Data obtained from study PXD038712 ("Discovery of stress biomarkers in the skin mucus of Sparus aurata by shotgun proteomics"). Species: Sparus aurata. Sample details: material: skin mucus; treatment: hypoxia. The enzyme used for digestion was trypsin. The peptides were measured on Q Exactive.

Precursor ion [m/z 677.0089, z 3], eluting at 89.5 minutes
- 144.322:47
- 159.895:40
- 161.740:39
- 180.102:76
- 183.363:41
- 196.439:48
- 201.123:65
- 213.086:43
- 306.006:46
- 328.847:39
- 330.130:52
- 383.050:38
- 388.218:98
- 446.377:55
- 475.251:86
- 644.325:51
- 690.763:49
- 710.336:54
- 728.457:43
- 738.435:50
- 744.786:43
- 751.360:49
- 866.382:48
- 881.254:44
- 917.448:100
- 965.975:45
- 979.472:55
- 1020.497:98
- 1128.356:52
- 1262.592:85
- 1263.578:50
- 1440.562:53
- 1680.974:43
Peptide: VPDVDIKGPEIDFESPSGK
P(correct): 90%
PTMs: none | Matched intensity: 26% | Backbone bonds with an ion: 6 of 18 | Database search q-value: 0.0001 | From protein: AHNAK nucleoprotein (AHNAK, A0A671VWS5) | Location: 4841-4859 | Observed mass: 2028.005 Da | Residues whose order the peaks leave open: V1-K7, G8-E10, F13-E14, P16-K19
Ion assignments: 388.218 -> y4, 475.251 -> y5, 1262.592 -> y12, 979.472 -> y9, 330.130 -> int DVD, 751.360 -> y7, 866.382 -> y8